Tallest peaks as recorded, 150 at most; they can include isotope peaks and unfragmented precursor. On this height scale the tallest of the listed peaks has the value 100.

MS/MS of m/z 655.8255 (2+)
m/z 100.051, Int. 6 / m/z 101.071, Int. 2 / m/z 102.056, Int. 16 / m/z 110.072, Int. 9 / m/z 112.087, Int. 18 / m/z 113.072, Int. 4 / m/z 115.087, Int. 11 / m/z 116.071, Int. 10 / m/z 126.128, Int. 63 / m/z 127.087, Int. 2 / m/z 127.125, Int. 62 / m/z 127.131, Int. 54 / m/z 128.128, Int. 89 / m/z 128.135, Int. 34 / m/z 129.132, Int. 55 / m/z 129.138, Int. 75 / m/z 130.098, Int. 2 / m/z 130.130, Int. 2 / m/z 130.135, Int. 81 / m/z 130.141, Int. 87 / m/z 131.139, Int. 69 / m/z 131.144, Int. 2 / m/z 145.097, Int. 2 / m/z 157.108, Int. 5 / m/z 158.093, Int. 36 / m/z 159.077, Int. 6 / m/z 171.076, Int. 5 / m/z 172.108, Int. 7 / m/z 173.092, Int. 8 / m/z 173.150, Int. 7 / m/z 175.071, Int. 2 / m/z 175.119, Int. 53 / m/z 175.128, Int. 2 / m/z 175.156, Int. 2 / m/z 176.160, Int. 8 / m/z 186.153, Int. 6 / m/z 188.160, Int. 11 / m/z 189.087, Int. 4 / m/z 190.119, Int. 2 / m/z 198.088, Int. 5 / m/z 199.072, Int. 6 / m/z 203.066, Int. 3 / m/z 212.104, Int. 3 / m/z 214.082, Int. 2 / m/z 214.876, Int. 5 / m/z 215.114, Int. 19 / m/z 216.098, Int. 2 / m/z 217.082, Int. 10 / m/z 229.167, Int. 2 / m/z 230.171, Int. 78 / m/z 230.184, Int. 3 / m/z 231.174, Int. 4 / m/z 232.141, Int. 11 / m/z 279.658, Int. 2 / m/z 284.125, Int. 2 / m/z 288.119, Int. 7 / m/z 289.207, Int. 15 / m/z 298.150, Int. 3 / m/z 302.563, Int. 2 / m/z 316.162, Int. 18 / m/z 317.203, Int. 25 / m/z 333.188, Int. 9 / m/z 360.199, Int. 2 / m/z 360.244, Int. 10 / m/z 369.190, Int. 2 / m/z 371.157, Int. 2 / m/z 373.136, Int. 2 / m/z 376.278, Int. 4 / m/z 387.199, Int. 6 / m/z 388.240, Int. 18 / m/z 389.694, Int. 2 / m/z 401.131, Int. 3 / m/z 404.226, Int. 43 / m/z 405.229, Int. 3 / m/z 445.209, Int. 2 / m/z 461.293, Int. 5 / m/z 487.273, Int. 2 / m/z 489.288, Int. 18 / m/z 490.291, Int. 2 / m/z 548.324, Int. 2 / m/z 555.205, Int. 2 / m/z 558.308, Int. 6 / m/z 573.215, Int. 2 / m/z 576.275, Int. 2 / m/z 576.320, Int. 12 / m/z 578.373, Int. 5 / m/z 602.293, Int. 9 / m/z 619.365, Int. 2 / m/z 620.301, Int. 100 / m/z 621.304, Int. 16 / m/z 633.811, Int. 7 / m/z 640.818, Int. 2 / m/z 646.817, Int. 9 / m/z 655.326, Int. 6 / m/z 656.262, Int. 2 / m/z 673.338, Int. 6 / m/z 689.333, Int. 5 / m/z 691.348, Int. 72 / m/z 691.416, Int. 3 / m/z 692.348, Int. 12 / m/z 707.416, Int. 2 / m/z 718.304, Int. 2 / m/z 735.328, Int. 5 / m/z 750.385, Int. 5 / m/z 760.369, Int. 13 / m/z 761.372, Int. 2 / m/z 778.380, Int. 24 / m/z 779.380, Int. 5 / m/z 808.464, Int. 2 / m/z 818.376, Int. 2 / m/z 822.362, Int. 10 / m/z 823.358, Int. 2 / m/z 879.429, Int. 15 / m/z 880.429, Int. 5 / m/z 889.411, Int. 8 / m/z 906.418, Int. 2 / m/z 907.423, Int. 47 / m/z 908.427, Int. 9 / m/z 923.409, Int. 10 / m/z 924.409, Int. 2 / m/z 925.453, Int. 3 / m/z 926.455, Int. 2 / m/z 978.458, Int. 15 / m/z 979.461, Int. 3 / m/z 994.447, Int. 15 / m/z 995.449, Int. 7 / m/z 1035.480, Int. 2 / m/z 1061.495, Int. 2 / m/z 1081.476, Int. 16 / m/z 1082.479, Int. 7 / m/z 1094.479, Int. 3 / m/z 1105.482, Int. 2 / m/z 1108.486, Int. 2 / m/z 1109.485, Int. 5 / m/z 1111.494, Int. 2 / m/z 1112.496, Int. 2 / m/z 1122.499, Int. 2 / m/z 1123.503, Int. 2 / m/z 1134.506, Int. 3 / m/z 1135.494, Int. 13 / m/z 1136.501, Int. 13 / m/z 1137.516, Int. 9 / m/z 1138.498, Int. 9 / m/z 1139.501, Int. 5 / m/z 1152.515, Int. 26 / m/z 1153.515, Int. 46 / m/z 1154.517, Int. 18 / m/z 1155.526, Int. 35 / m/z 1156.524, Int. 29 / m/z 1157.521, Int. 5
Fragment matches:
175.119  y1 +R
232.141  y2 +G
333.188  y3 +T
404.226  y4 +A
620.301  y6 +SE
735.328  y7 +D
822.362  y8 +S
923.409  y9 +T
994.447  y10 +A
317.203  b1 +[TMT6plex]-S
388.240  b2 +A
489.288  b3 +T
576.320  b4 +S
691.348  b5 +D
778.380  b6 +S
907.423  b7 +E
978.458  b8 +A
157.108  y1-18
158.093  y1-17
215.114  y2-17
316.162  y3-17
387.199  y4-17
602.293  y6-18
718.304  y7-17
558.308  b4-18
673.338  b5-18
760.369  b6-18
889.411  b7-18
1061.495  b9-18
289.207  a1
360.244  a2
461.293  a3
548.324  a4
750.385  a6
879.429  a7
646.817  p-18(2+)
145.097  int. AT-28
159.077  int. TG
171.076  int. TS-18
173.092  int. AT
175.071  int. SD-28
189.087  int. TS
199.072  int. SE-18
203.066  int. SD
217.082  int. SE
288.119  int. SEA
102.056  imm(E)
112.087  imm(R-17)
230.171  cleaved tag
126.128  reporter ion
127.125  reporter ion
127.131  reporter ion
128.128  reporter ion
128.135  reporter ion
129.132  reporter ion
129.138  reporter ion
130.130  reporter ion
130.135  reporter ion
130.141  reporter ion
131.139  reporter ion
131.144  reporter ion
231.174  cleaved tag 13C
405.229  y4 13C
490.291  b3 13C
621.304  y6 13C
692.348  b5 13C
761.372  b6-18 13C
779.380  b6 13C
823.358  y8 13C
880.429  a7 13C
908.427  b7 13C
924.409  y9 13C
979.461  b8 13C
995.449  y10 13C
Best match: [TMT6plex]-SATSDSEATGR
Assignment confidence: firm
Close rivals: -
Mods: a TMT 6/10/11-plex tag on the N-terminus; Formula: C48[13C]4H88N15[15N]O23; Calculated mass: 1309.6313 Da; Explained intensity: 78%; Cleavages seen: 10 of 10; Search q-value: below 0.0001; Protein: Neugrin (Ngrn, Q99KS2); Location: 236-246; Taxon: Mus musculus

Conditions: Sample from Mus musculus. Sample conditions: material: skeletal muscle. Digestion was done with trypsin. Instrument = Q Exactive HF.